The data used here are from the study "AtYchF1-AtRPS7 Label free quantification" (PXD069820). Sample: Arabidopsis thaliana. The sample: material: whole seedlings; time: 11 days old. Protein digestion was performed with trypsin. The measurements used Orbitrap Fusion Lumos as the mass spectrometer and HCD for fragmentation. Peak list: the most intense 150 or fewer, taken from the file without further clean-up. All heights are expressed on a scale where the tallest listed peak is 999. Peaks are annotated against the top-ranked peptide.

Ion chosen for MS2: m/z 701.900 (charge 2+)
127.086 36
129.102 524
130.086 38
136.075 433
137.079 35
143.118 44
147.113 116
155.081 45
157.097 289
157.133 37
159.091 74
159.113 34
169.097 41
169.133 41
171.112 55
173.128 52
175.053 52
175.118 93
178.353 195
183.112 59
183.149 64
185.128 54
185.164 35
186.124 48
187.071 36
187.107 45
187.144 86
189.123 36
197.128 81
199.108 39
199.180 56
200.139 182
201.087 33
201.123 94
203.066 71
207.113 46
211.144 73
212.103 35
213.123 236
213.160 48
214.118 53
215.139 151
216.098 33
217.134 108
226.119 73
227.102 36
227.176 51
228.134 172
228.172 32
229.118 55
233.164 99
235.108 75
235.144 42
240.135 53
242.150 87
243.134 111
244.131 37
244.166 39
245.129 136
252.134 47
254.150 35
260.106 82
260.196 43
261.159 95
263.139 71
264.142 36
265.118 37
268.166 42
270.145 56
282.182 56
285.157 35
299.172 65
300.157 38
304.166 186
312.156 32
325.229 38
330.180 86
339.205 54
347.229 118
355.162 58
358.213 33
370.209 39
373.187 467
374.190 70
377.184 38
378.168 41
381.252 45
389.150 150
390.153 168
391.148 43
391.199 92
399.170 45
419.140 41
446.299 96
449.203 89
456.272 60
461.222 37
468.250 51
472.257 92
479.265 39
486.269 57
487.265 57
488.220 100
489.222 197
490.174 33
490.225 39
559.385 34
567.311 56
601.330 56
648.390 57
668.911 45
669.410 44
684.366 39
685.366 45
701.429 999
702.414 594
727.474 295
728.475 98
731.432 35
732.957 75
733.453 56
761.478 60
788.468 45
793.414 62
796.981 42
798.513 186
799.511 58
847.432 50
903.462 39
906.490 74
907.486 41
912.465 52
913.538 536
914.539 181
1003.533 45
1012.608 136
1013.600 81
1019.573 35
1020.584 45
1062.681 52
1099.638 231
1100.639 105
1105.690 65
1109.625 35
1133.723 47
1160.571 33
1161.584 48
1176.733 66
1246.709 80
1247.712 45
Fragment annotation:
147.113: y1
260.196: y2
347.229: y3
446.299: y4
559.385: y5
727.474: y7
798.513: y8
913.538: y9
1012.608: y10
1099.638: y11
1246.709: y12
157.097: b1
304.166: b2
391.199: b3
130.086: y1-NH3
373.187: b3-H2O
472.257: b4-H2O
129.102: a1
240.135: int. APA
282.182: int. PAI
355.162: int. DAPA
381.252: int. PAIV
449.203: int. FSVD
374.190: b3-H2O isotope
728.475: y7 isotope
799.511: y8 isotope
914.539: y9 isotope
1100.639: y11 isotope
1247.712: y12 isotope
Interpretation: (carb)-IFSVDAPAIVSLK (90%)
Share of listed intensity explained: 32%
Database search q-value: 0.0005
Residues the ladder does not order: P7-A8